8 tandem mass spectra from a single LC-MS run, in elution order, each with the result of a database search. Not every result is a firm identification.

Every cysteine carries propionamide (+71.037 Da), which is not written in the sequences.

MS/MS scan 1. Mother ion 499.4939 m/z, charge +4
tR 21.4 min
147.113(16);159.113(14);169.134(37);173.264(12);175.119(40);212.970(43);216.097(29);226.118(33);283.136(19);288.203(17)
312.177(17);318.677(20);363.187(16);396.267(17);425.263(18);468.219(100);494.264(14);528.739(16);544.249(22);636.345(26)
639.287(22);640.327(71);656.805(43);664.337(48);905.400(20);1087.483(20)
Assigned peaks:
175.119: y1 +R
312.177: y2 +H
425.263: y3 +L
1087.483: y9
544.249: y9++
656.805: y11++ +PQ
468.219: b4-H2O
283.136: b5-H2O++
664.337: b6-H2O
216.097: int. QS
226.118: int. PQ
Call: EEARPVPQGSCQSELHR as its M+1 isotope, 90%
Modifications: only the fixed ones | Order not fixed by the main ion series: E1-V6, P7-Q8, G9-E14

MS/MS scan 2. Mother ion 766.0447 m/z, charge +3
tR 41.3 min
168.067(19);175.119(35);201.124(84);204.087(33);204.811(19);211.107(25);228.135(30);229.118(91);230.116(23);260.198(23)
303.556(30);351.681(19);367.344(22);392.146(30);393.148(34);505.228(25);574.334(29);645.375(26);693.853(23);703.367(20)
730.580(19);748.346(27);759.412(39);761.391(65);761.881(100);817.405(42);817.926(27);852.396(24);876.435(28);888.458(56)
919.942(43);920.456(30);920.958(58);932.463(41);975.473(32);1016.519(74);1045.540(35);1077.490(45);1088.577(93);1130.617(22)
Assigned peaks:
175.119: y1 +R
748.346: y6
932.463: y8 +AI
1045.540: y9 +L
761.391: y14++
876.435: y16++ +TE
919.942: y17++ +S
229.118: b2 +EV
817.405: y15-NH3++
975.473: y18-NH3++
211.107: b2-H2O
852.396: b8-H2O
201.124: a2
Call: EVVQSTEPNAGHLAIAECQAR as its M+2 isotope, 90%
Modifications: only the fixed ones | Order not fixed by the main ion series: E1-V2, V3-Q4, T6-E7, P8-H12, A14-I15, A16-A20

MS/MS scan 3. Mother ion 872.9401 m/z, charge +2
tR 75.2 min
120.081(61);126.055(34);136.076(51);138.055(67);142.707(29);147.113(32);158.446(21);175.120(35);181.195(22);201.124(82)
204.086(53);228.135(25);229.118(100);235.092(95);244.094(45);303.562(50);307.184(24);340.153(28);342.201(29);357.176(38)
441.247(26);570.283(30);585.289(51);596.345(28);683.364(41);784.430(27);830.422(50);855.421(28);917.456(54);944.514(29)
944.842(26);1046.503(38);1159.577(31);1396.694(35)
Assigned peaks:
235.092: y2 +TD
830.422: y7
917.456: y8 +S
1046.503: y9 +E
1159.577: y10 +L
229.118: b2 +DL
342.201: b3 +L
585.289: b5 +NE
1396.694: b12
201.124: a2
357.176: int. LNE
441.247: int. SPKQ
Call: DLLNELESPKQELTD as its M+1 isotope, 99%
Modifications: none | Order not fixed by the main ion series: D1-L2, N4-E5, P9-E12, T14-D15

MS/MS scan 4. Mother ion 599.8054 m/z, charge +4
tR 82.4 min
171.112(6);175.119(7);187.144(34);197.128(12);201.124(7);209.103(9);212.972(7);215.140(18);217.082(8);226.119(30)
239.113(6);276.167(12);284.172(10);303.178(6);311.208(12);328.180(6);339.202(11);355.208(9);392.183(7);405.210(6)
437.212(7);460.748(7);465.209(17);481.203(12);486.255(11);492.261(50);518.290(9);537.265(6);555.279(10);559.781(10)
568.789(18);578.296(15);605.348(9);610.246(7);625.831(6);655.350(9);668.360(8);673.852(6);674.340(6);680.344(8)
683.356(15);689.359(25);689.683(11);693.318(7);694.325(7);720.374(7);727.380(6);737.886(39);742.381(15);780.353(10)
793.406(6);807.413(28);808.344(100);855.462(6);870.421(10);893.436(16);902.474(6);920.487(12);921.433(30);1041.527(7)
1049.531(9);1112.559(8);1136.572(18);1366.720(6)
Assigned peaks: none
Call: unknown

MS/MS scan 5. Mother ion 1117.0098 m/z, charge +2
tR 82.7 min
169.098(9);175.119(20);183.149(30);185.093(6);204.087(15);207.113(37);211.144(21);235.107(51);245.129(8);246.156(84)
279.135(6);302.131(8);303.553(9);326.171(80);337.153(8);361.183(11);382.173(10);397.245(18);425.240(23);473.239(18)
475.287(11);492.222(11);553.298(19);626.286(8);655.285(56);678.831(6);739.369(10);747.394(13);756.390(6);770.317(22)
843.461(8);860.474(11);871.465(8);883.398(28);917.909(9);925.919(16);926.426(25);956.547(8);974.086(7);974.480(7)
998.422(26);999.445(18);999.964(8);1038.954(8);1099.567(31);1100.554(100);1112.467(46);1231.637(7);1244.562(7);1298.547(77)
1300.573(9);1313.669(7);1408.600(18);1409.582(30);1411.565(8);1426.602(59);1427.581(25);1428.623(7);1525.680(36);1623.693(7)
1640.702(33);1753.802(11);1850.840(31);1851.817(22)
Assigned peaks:
175.119: y1 +R
246.156: y2 +A
361.183: y3 +D
492.222: y4 +M
655.285: y5 +Y
770.317: y6 +D
883.398: y7 +L
998.422: y8 +D
1112.467: y9 +N
1298.547: y10 +W
1426.602: y11 +Q
1525.680: y12 +V
1640.702: y13 +D
1753.802: y14 +L
1850.840: y15 +P
925.919: y15++
999.445: y16++ +F
235.107: b2 +AY
382.173: b3 +F
1408.600: y11-H2O
1409.582: y11-NH3
1623.693: y13-NH3
207.113: a2
183.149: int. PL-CO
211.144: int. PL
245.129: int. FP
326.171: int. PLD
425.240: int. PLDV
473.239: int. FPLD
553.298: int. PLDVQ
926.426: y15++ iso1
Call: AYFPLDVQWNDLDYMDAR as its M+1 isotope, 99%
Modifications: none | Order not fixed by the main ion series: A1-Y2

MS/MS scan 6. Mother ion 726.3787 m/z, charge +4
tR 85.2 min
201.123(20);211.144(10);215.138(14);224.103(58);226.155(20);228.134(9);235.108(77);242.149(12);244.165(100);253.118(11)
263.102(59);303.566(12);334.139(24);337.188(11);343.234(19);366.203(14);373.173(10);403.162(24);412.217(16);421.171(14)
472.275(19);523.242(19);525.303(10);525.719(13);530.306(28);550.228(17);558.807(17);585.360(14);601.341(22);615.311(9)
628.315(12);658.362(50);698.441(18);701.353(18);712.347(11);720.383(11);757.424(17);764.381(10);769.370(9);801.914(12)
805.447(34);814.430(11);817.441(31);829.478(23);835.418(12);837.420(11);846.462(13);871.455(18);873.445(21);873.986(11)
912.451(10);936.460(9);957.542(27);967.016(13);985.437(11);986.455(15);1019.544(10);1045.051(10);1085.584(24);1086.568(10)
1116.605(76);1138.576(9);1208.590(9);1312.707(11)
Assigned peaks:
244.165: y2 +PK
343.234: y3 +V
472.275: y4 +E
585.360: y5 +I
698.441: y6 +L
829.478: y7 +M
957.542: y8 +Q
1085.584: y9 +Q
1312.707: y11 +NL
805.447: y14++ +PSI
226.155: y2-H2O
334.139: int. DFA
373.173: int. EKD
412.217: int. PSIN
421.171: int. DFAS
525.303: int. PSINL
Call: EPQIEKDFASFPSINLQQMLIEVPK as its M+1 isotope, 45%; alternatively EPQ(deam)IEKDFASFPSINLQQMLIEVPK, 30%; alternatively EPQIEKDFASFPSIN(deam)LQQMLIEVPK, 10%

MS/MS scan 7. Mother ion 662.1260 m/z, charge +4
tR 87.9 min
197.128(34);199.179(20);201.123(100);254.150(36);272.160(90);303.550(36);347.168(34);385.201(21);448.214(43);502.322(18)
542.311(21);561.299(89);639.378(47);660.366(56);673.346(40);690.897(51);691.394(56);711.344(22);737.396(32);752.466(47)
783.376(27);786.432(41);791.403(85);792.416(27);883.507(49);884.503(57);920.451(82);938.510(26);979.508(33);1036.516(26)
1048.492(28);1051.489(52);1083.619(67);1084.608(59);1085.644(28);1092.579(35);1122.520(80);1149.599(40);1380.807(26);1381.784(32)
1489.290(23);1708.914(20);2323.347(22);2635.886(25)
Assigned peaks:
502.322: y4
639.378: y5 +H
752.466: y6 +L
883.507: y7 +M
1083.619: y9 +SI
542.311: y9++
1380.807: y12 +PSI
690.897: y12++
938.510: y17++
1092.579: b11
1149.599: b12 +G
254.150: int. GPV
691.394: y12++ iso1
884.503: y7 iso1
Call: IGPVLSISHGMGIPSISIMLHELIK as its M+3 isotope, 90%
Modifications: none | Order not fixed by the main ion series: I1-S8, H9-M11, P14-I16, S17-I18, E22-K25

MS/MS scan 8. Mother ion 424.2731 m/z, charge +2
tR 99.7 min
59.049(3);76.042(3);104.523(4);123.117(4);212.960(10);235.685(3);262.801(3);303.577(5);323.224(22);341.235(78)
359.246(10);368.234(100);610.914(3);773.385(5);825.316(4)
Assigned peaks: none
Call: unknown

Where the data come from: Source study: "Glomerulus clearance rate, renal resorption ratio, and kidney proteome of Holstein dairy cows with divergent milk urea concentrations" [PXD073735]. The sample material stems from Bos taurus. Recorded for this sample: strain: German Holstein; material: kidney cortex and medulla; medium: total mixed ration, 15% crude protein. The digesting enzyme was trypsin. The instrument was Q Exactive HF.